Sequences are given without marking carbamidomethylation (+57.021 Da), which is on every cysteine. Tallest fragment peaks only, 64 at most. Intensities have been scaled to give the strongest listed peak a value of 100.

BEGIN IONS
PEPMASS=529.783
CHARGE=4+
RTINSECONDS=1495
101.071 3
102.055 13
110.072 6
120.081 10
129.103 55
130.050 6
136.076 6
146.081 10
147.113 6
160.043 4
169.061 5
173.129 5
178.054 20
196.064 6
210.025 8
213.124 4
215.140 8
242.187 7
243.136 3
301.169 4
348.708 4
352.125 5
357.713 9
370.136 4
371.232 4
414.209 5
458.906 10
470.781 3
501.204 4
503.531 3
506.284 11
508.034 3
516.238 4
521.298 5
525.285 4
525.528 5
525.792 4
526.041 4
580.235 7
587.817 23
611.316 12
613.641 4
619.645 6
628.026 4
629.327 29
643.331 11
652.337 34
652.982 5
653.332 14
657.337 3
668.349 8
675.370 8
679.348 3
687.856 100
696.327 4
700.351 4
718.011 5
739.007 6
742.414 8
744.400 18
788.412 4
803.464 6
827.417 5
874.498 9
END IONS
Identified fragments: {"147.113": "y1", "675.370": "y6", "803.464": "y7", "874.498": "y8", "506.284": "y9++", "587.817": "y10++", "652.337": "y11++", "687.856": "y12++", "458.906": "y12+++", "744.400": "y13++", "668.349": "y19+++", "242.187": "b2", "371.232": "b3", "629.327": "b7", "742.414": "b8", "619.645": "b18+++", "129.103": "y1-H2O", "643.331": "y11-H2O++", "679.348": "y12-NH3++", "611.316": "b7-H2O", "525.285": "precursor-H2O++++", "525.528": "precursor-NH3++++", "101.071": "immonium Q", "102.055": "immonium E", "110.072": "immonium H", "136.076": "immonium Y"}
Candidate: LKEGGGSLAEYHAKASEQLK (prob. 99%)
PTMs: none
Chemical formula: C92H150N26O31
Monoisotopic mass: 2115.0960 Da
Matched intensity: 65%
Backbone bonds with an ion: 13 of 19
Residues the ladder does not order: G4-S7, A15-Q18

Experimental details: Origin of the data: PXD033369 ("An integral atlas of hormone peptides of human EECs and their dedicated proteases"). The sample is from Homo sapiens. The sample: genotype: wild type. The peptides went into the measurement without being digested by a protease. The measurements were made on Orbitrap Exploris 480.